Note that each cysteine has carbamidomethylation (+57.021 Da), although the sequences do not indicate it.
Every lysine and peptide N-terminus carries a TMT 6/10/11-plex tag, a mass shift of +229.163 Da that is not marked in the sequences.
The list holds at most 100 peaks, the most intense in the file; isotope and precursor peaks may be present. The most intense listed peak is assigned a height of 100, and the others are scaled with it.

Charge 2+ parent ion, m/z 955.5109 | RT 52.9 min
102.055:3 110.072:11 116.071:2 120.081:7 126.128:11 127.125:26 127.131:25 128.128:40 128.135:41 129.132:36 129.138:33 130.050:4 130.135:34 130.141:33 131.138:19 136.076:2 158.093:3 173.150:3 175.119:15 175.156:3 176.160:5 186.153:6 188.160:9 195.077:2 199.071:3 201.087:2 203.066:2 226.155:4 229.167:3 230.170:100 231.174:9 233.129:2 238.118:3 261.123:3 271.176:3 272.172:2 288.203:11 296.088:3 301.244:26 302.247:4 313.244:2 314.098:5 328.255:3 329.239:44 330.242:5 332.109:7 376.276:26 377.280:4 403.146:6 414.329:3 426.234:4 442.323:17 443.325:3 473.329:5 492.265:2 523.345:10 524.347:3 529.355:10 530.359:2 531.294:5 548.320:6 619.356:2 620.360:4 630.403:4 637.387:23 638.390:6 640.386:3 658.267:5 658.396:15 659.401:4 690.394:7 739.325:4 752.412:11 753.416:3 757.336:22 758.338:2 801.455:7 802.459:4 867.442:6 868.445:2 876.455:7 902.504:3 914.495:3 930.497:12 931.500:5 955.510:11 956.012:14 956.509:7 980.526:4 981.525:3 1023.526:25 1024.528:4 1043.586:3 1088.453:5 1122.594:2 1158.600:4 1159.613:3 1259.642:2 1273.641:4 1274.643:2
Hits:
- VLSEE[Methyl]EIDDNFK, 90%
Modified residues: methylation on E5; Theoretical neutral mass: 1909.0086 Da; Matched intensity: 75%; Bonds covered: 11 of 11; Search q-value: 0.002; Protein: Calpain-1 catalytic subunit (Capn1, O35350); Protein positions: 536-547; Precursor neutral mass: 1909.007 Da
Assigned peaks: 102.055 (Imm-E) | 120.081 (Imm-F) | 126.128 (tag reporter) | 127.125 (tag reporter) | 127.131 (tag reporter) | 128.128 (tag reporter) | 128.135 (tag reporter) | 129.132 (tag reporter) | 129.138 (tag reporter) | 130.135 (tag reporter) | 130.141 (tag reporter) | 131.138 (tag reporter) | 230.170 (whole tag) | 231.174 (whole tag isotope) | 301.244 (a1) | 302.247 (a1 isotope) | 329.239 (b1) | 330.242 (b1 isotope) | 376.276 (y1) | 377.280 (y1 isotope) | 414.329 (a2) | 442.323 (b2) | 443.325 (b2 isotope) | 523.345 (y2) | 524.347 (y2 isotope) | 529.355 (b3) | 530.359 (b3 isotope) | 620.360 (y3-NH3) | 630.403 (a4) | 637.387 (y3) | 638.390 (y3 isotope) | 640.386 (b4-H2O) | 658.396 (b4) | 659.401 (b4 isotope) | 752.412 (y4) | 753.416 (y4 isotope) | 801.455 (b5) | 802.459 (b5 isotope) | 867.442 (y5) | 868.445 (y5 isotope) | 902.504 (a6) | 930.497 (b6) | 931.500 (b6 isotope) | 955.510 (precursor 2+) | 956.012 (precursor 2+ isotope) | 956.509 (precursor 2+ 2nd isotope) | 980.526 (y6) | 981.525 (y6 isotope) | 1043.586 (b7) | 1158.600 (b8) | 1159.613 (b8 isotope) | 1273.641 (b9) | 1274.643 (b9 isotope)

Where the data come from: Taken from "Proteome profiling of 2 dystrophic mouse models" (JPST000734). In terms of species, the sample is from Mus musculus. Experimental condition: strain: C57BL/6 background; material: tibialis anterior muscle; health: mixed: healthy and Duchenne muscular dystrophy models; time: 16 weeks of age; multiplexed genotypes: wild type, mdx, mdx52 (3 mice each); fraction: IEF fraction 17. Cleaved with trypsin. Instrument: Q Exactive; fragmentation: HCD.